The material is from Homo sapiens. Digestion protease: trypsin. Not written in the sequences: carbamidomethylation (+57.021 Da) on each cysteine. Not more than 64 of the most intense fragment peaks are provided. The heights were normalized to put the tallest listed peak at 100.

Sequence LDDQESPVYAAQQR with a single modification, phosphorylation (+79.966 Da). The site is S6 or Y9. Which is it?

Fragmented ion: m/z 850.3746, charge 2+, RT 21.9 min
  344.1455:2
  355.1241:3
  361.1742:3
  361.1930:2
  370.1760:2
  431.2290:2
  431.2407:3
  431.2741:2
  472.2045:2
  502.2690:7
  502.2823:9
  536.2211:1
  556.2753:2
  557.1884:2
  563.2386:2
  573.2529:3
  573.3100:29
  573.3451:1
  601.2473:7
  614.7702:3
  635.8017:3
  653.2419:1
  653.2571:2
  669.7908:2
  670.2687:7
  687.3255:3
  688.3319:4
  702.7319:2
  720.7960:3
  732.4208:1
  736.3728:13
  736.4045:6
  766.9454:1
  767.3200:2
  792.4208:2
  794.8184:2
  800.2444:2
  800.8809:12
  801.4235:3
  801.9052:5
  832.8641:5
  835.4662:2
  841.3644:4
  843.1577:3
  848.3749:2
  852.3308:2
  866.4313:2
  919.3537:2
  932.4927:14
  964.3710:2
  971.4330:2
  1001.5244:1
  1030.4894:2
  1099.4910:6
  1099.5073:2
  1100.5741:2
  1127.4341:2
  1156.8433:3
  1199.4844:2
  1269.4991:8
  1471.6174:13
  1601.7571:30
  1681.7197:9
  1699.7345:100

The modification must be on S6, not on Y9, to fit y6+ at 736.3728, y8+ at 932.4927 and b8+ at 964.3710. The peptide is LDDQES(+79.97)PVYAAQQR; the site is S6.

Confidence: 99%
Peak annotations: b3+ = 344.1455 | int. PVYA = 431.2290 | y3+ = 431.2407 | b4+ = 472.2045 | y4+ = 502.2690 | y5-NH3+ = 556.2753 | a5+ = 573.2529 | y5+ = 573.3100 | b5+ = 601.2473 | y10++ = 614.7702 | y11-H2O++ = 669.7908 | b6-H3PO4+ = 670.2687 | y12-H3PO4++ = 687.3255 | y6+ = 736.3728 | b7-H3PO4+ = 767.3200 | parent-H2O++ = 841.3644 | y8+ = 932.4927 | b8+ = 964.3710 | y9-H3PO4+ = 1001.5244 | y9+ = 1099.4910 | b9+ = 1127.4341 | b11+ = 1269.4991 | y12+ = 1471.6174 | parent+ = 1699.7345